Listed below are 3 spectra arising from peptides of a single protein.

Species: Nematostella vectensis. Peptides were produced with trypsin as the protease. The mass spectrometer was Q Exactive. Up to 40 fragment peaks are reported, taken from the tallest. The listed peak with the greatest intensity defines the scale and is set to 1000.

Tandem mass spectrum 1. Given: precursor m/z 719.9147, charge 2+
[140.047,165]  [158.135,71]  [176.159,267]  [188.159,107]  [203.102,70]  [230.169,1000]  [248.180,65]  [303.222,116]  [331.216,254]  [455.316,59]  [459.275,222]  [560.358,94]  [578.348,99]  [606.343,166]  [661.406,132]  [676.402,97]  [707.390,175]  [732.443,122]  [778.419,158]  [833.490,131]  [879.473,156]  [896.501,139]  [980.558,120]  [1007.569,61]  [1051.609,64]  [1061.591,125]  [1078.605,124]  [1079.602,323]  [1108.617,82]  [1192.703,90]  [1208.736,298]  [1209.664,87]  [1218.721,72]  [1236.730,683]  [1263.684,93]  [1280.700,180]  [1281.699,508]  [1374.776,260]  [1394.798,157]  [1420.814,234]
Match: [TMT6plex]-TQFTATK[TMT6plex]PS
Certainty: probable
Also possible: -
Interpreted peaks:
230.169,whole tag
1236.730,b7
1208.736,a7
331.216,b1
459.275,b2
707.390,b4
606.343,b3
778.419,b5
879.473,b6
661.406,y4
833.490,y6
732.443,y5
980.558,y7
303.222,a1
578.348,a3
560.358,y3
1108.617,y8
1218.721,b7-H2O
203.102,y2

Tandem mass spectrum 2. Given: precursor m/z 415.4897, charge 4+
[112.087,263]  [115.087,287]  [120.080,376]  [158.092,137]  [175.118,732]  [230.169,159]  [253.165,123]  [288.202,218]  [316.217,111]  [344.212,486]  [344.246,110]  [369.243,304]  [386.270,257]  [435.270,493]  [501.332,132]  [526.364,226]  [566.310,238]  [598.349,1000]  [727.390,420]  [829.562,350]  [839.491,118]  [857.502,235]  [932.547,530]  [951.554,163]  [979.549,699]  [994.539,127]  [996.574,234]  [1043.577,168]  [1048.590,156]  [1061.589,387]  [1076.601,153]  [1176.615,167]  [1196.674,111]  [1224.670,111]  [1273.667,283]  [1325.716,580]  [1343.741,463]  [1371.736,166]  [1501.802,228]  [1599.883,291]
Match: [TMT6plex]-RPDELRPMFLR
Certainty: secure
Also possible: -
Interpreted peaks:
598.349,b3
175.118,y1
979.549,b6-NH3
932.547,y7
435.270,y3
1343.741,a9
727.390,b4
1061.589,y8
120.080,Imm-F
1273.667,y10
112.087,Imm-R-NH3
386.270,b1
566.310,y4
996.574,b6
288.202,y2
1043.577,y8-H2O
1176.615,y9
1371.736,b9
230.169,whole tag
1076.601,b7-NH3
158.092,y1-NH3
1224.670,b8
1196.674,a8

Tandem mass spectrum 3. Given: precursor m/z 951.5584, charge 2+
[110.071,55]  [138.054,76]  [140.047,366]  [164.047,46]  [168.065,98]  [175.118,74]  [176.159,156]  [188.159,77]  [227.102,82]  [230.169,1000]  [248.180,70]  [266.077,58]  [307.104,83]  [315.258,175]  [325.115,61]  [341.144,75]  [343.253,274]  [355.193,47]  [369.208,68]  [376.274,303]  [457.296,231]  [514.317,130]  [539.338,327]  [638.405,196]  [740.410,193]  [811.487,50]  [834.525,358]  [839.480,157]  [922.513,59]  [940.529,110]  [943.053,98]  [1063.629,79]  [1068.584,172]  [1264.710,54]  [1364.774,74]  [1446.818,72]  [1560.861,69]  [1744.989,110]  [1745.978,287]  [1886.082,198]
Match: [TMT6plex]-INGPEVTQPVVYK[TMT6plex]
Certainty: secure
Also possible: -
Interpreted peaks:
230.169,whole tag
834.525,y5
539.338,y2
376.274,y1
343.253,b1
457.296,b2
638.405,y3
740.410,b5
315.258,a1
1068.584,b8
839.480,b6
514.317,b3
940.529,b7
227.102,internal PE
1063.629,y7
922.513,b7-H2O
1264.710,b10
811.487,a6

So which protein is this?
Exosome complex component MTR3 (NEMVEDRAFT_v1g180736, A7RQ94).

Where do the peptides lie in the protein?
INGPEVTQPVVYK (8-20), RPDELRPMFLR (41-51), TQFTATKPS (260-268).

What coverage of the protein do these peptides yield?
The peptides cover 33 of the 268 residues, i.e. 12%.